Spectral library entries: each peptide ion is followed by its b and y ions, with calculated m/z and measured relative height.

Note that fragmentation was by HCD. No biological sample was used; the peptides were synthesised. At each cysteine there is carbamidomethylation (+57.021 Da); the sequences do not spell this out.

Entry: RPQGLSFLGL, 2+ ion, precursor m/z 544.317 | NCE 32
132.102   25.0 [y1]
189.123   51.0 [y2]
254.161   3.0 [b2]
302.207   6.0 [y3]
320.182   2.0 [b6++]
382.220   2.0 [b3]
393.716   7.0 [b7++]
439.241   1.0 [b4]
450.259   3.0 [b8++]
478.769   3.0 [b9++]
552.325   7.0 [b5]
639.357   23.0 [b6]
786.426   100.0 [b7]
899.510   51.0 [b8]
956.531   29.0 [b9]

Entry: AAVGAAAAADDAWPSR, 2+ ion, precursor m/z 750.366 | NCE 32
143.081   17.0 [b2]
175.119   12.0 [y1]
242.150   9.0 [b3]
262.151   2.0 [y2]
299.171   22.0 [b4]
359.204   68.0 [y3]
370.208   22.0 [b5]
441.246   18.0 [b6]
512.283   15.0 [b7]
545.283   16.0 [y4]
583.320   6.0 [b8]
616.320   54.0 [y5]
731.347   36.0 [y6]
846.374   29.0 [y7]
917.411   66.0 [y8]
988.448   100.0 [y9]
1059.485   92.0 [y10]
1130.522   78.0 [y11]
1141.527   2.0 [b13]
1201.560   23.0 [y12]
1258.581   67.0 [y13]
1357.650   2.0 [y14]

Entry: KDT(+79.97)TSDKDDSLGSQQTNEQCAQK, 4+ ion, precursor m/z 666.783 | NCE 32
147.113   38.0 [y1]
244.129   30.0 [b2]
275.171   22.0 [y2]
346.208   27.0 [y3]
425.143   9.0 [b3]
439.195   9.0 [y7++]
448.517   5.0 [b12+++]
486.190   12.0 [b8++]
489.719   4.0 [y8++]
506.239   52.0 [y4]
526.191   8.0 [b4]
543.703   16.0 [b9++]
587.219   29.0 [b10++]
634.298   54.0 [y5]
643.761   22.0 [b11++]
672.272   27.0 [b12++]
715.788   27.0 [b13++]
763.340   68.0 [y6]
779.817   32.0 [b14++]
843.846   18.0 [b15++]
856.345   9.0 [b7]
877.383   100.0 [y7]
894.370   8.0 [b16++]
951.392   7.0 [b17++]
978.431   59.0 [y8]
1106.490   9.0 [y9]

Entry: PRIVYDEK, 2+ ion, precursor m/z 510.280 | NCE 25
147.113   14.0 [y1]
254.161   3.0 [b2]
276.155   62.0 [y2]
372.706   2.0 [b6++]
391.182   3.0 [y3]
466.314   4.0 [b4]
554.246   3.0 [y4]
629.377   5.0 [b5]
744.404   100.0 [b6]
766.398   2.0 [y6]
873.446   22.0 [b7]

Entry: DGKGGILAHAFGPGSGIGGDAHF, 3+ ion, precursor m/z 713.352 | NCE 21
166.086   43.7 [y1]
301.151   12.6 [b3]
303.145   16.1 [y2]
358.172   6.9 [b4]
374.182   37.9 [y3]
425.233   50.6 [b9++]
460.751   100.0 [b10++]
507.736   33.3 [y11++]
528.278   12.6 [b6]
534.285   75.9 [b11++]
536.246   24.1 [y12++]
562.796   81.6 [b12++]
603.252   31.0 [y6]
609.781   6.9 [y13++]
611.322   10.3 [b13++]
639.833   9.2 [b14++]
641.362   10.3 [b7]
645.299   13.8 [y14++]
683.349   31.0 [b15++]
711.860   17.2 [b16++]
712.399   23.0 [b8]
749.347   14.9 [y16++]
768.402   31.0 [b17++]
773.358   16.1 [y8]
796.913   6.9 [b18++]
805.889   18.4 [y17++]
849.458   8.0 [b9]
860.390   9.2 [y9]
862.431   5.7 [y18++]
882.937   42.5 [b20++]
890.942   12.6 [y19++]
918.455   26.4 [b21++]
919.453   52.9 [y20++]
986.985   14.9 [b22++]
1014.464   33.3 [y11]
1071.485   27.6 [y12]
1124.585   6.9 [b12]
1218.554   20.7 [y13]
1289.591   8.0 [y14]

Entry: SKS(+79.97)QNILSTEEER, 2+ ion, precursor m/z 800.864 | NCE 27
175.119   28.0 [y1]
216.134   43.0 [b2]
304.162   22.0 [y2]
433.204   12.0 [y3]
663.294   19.0 [y5]
750.326   76.0 [y6]
863.411   100.0 [y7]
976.495   29.0 [y8]
1090.537   35.0 [y9]
1218.596   73.0 [y10]

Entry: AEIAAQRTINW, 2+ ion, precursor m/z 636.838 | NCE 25
201.087   91.0 [b2]
205.097   49.0 [y1]
314.171   66.0 [b3]
319.140   91.0 [y2]
385.208   33.0 [b4]
421.230   8.0 [b8++]
432.224   6.0 [y3]
444.738   3.0 [y7++]
456.245   14.0 [b5]
477.772   3.0 [b9++]
480.257   4.0 [y8++]
533.272   4.0 [y4]
534.793   16.0 [b10++]
536.799   38.0 [y9++]
584.304   5.0 [b6]
601.320   2.0 [y10++]
689.373   28.0 [y5]
740.405   13.0 [b7]
817.432   47.0 [y6]
841.453   17.0 [b8]
888.469   80.0 [y7]
954.537   89.0 [b9]
959.506   100.0 [y8]
1068.580   41.0 [b10]
1072.590   30.0 [y9]

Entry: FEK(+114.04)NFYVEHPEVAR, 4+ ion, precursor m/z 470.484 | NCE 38
175.119   8.0 [y1]
246.156   3.0 [y2]
277.118   6.0 [b2]
286.164   9.0 [y5++]
345.224   11.0 [y3]
354.693   20.0 [y6++]
419.214   4.0 [y7++]
468.749   10.0 [y8++]
474.267   10.0 [y4]
519.256   5.0 [b3]
550.280   6.0 [y9++]
571.320   100.0 [y5]
633.299   2.0 [b4]
708.379   17.0 [y6]
780.367   1.0 [b5]
837.421   13.0 [y7]
936.490   4.0 [y8]
1099.553   1.0 [y9]

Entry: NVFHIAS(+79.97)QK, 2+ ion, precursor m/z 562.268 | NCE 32
147.113   71.0 [y1]
214.119   100.0 [b2]
275.171   10.0 [y2]
361.187   28.0 [b3]
498.246   47.0 [b4]
611.330   26.0 [b5]
626.291   13.0 [y5]
682.367   13.0 [b6]
763.350   19.0 [y6]
910.418   22.0 [y7]

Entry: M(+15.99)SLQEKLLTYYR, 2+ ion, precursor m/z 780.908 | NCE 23
175.119   27.3 [y1]
235.075   27.3 [b2]
338.182   23.6 [y2]
348.159   54.5 [b3]
476.217   30.9 [b4]
501.246   40.0 [y3]
602.293   74.6 [y4]
605.260   41.8 [b5]
607.332   9.1 [y9++]
663.874   58.2 [y10++]
707.390   16.4 [y11++]
715.377   76.4 [y5]
733.355   14.6 [b6]
828.461   100.0 [y6]
846.439   32.7 [b7]
956.556   65.5 [y7]
959.523   30.9 [b8]
1085.599   76.4 [y8]
1213.658   56.3 [y9]
1386.697   10.9 [b11]

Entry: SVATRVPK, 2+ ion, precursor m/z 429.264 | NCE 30
147.113   22.0 [y1]
187.108   27.0 [b2]
244.166   11.0 [y2]
258.145   5.0 [b3]
336.214   8.0 [y6++]
385.748   6.0 [y7++]
499.335   3.0 [y4]
515.294   8.0 [b5]
600.383   15.0 [y5]
614.362   10.0 [b6]
671.420   100.0 [y6]
770.488   2.0 [y7]

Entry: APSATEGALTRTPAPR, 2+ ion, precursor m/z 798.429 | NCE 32
169.097   16.1 [b2]
175.119   23.5 [y1]
256.129   18.5 [b3]
272.172   16.1 [y2]
327.166   11.1 [b4]
428.214   7.4 [b5]
440.262   34.6 [y4]
520.304   100.0 [y10++]
541.309   28.4 [y5]
557.257   8.6 [b6]
584.825   8.6 [y11++]
614.278   8.6 [b7]
635.349   4.9 [y12++]
662.846   8.6 [b14++]
670.868   13.6 [y13++]
714.384   27.1 [y14++]
762.910   30.9 [y15++]
911.542   6.2 [y8]
1039.601   12.3 [y10]
1055.548   17.3 [b11]
1156.596   14.8 [b12]
1253.648   13.6 [b13]
1269.691   4.9 [y12]
1324.686   27.1 [b14]
1421.738   8.6 [b15]
1427.760   4.9 [y14]

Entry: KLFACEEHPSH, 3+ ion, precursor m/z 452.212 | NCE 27
156.077   38.0 [y1]
239.114   10.0 [y4++]
242.186   10.0 [b2]
243.109   7.0 [y2]
303.635   7.0 [y5++]
310.665   3.0 [b5++]
340.162   51.0 [y3]
389.255   4.0 [b3]
448.172   29.0 [y7++]
460.292   4.0 [b4]
477.220   10.0 [y4]
483.690   41.0 [y8++]
508.237   11.0 [b8++]
556.763   2.0 [b9++]
557.225   100.0 [y9++]
600.279   5.0 [b10++]
606.263   8.0 [y5]
613.767   51.0 [y10++]
620.323   3.0 [b5]
735.306   10.0 [y6]
749.365   8.0 [b6]
878.408   7.0 [b7]
895.336   16.0 [y7]
966.373   20.0 [y8]
1113.442   2.0 [y9]